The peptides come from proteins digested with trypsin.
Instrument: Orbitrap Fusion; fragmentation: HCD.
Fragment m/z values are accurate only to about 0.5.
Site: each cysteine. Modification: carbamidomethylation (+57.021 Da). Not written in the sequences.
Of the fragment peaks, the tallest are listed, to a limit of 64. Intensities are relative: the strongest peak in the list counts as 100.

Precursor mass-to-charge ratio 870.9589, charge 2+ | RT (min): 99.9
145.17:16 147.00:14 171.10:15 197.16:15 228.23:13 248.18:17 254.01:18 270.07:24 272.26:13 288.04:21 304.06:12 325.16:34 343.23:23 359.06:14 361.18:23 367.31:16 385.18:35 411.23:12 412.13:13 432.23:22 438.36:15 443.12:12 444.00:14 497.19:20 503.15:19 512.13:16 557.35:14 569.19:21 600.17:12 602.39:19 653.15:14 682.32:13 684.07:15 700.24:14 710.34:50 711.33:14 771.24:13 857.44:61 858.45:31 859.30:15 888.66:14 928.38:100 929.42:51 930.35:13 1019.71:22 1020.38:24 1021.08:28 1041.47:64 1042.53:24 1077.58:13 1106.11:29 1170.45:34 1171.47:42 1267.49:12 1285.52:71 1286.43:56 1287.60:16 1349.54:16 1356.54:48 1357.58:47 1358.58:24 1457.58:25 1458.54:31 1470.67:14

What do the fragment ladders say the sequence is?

Precursor at m/z 870.9589 and 2+, hence neutral mass 1739.903 Da.

y ions, from the C-terminus, starting at water plus a proton (19.018):
y1 147.00: +127.98 = K/Q
y2 248.18: +101.18 = T
y3 361.18: +113.00 = L/I
y4 432.23: +71.05 = A
y6 710.34: +278.11 = a gap, perhaps D + Y, or F + M, or M + M(+15.99)
y7 857.44: +147.10 = F
y8 928.38: +70.94 = A
y9 1041.47: +113.09 = L/I
y10 1170.45: +128.98 = E
y11 1285.52: +115.07 = D
y12 1356.54: +71.02 = A
y13 1457.58: +101.04 = T
Last y ion to MH+: 283.33 = a gap, perhaps P + W

The b ions, taken from the N-terminus, build up from a proton (1.007):
b2 171.10: +170.09 = a gap, perhaps A + V, or G + L/I
b4 385.18: +214.08 = a gap, perhaps D + V, or L/I + T
b ion 700.24: +315.06 = a gap, perhaps E + W

The complement of y 1457.58 lies 113.24 from b 171.10: L/I

Combined: {170.09}LTADELAF{278.11}ALT(K/Q). These steps give only the mass of each gap. Leu and Ile weigh the same, so both are written L.

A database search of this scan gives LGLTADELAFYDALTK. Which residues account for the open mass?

Gap 170.09 -> LG (170.106)
Gap 278.11 -> YD (278.090)
The peptide's calculated mass is 1739.898 Da.

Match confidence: very high
Marked peaks:
y(1) +K 147.00
y(2) +T 248.18
y(3) +L 361.18
y(4) +A 432.23
y(6) +YD 710.34
y(7) +F 857.44
y(8) +A 928.38
y(9) +L 1041.47
y(10) +E 1170.45
y(11) +D 1285.52
y(12) +A 1356.54
y(13) +T 1457.58
b(2) +LG 171.10
b(4) +LT 385.18
b(7) +ADE 700.24
y(3)-H2O 343.23
y(11)-H2O 1267.49
b(7)-H2O 682.32
y(6) isotope 711.33
y(7) isotope 858.45
y(8) isotope 929.42
y(9) isotope 1042.53
y(11) isotope 1286.43
y(12) isotope 1357.58